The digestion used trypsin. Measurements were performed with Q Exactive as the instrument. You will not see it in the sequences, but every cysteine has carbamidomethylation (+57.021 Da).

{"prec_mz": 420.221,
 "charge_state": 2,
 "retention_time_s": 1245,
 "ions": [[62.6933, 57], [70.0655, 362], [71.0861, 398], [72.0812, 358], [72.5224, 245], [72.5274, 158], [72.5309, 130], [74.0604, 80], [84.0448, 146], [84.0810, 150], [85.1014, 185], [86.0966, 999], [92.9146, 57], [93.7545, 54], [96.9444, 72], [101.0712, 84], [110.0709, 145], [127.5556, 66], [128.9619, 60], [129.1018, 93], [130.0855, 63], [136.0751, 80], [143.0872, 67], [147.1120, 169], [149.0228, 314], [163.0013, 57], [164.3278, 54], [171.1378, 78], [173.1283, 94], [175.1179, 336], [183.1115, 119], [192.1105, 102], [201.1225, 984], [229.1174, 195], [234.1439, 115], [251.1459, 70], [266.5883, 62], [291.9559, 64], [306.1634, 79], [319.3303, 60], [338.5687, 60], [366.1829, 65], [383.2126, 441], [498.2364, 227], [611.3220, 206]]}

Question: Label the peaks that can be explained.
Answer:
86.0966 imm L/I
201.1225 a2
383.2126 y3
175.1179 y1
498.2364 y4
611.3220 y5
229.1174 b2
110.0709 imm H
306.1634 y5²⁺
366.1829 y3-NH3

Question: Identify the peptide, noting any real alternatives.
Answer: DLLDHAR
Assignment confidence: 90%